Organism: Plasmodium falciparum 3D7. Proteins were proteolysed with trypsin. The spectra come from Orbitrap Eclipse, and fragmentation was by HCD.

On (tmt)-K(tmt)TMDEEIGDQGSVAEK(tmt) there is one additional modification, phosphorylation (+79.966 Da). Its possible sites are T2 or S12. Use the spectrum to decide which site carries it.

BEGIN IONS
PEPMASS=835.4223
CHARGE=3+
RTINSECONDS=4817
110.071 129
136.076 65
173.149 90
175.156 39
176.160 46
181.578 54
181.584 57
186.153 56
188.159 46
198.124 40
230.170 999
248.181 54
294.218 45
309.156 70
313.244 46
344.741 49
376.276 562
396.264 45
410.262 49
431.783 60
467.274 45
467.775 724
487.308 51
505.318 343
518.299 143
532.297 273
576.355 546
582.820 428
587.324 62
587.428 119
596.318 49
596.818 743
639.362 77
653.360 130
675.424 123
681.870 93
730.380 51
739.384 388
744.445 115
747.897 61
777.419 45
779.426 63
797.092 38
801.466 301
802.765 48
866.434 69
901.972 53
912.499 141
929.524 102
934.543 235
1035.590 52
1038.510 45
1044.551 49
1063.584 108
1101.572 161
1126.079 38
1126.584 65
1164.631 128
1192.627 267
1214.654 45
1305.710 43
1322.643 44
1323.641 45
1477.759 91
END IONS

b4^2+ at 467.775, b6^2+ at 596.818 and b9^2+ at 739.384 can be matched with the modification on S12, but not with it on T2. The peptide is (tmt)-K(tmt)TMDEEIGDQGS(ph)VAEK(tmt), with the modification on S12.

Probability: 0.99
Assignments: whole tag (230.170); b1^2+ (294.218); b2^2+ (344.741); y1 (376.276); b3^2+ (410.262); b4^2+ (467.775); y2-18 (487.308); y2 (505.318); b5^2+ (532.297); y3 (576.355); b1 (587.428); b6^2+ (596.818); b7^2+ (653.360); y4 (675.424); b8^2+ (681.870); b9-18^2+ (730.380); b9^2+ (739.384); y5-98 (744.445); y6-98 (801.466); precursor-98^3+ (802.765); b12-98^2+ (866.434); y7-98 (929.524); b4 (934.543); a5 (1035.590); y8-98 (1044.551); b5 (1063.584); y9-98 (1101.572); a6 (1164.631); b6 (1192.627); y10-98 (1214.654); b7 (1305.710); b9 (1477.759)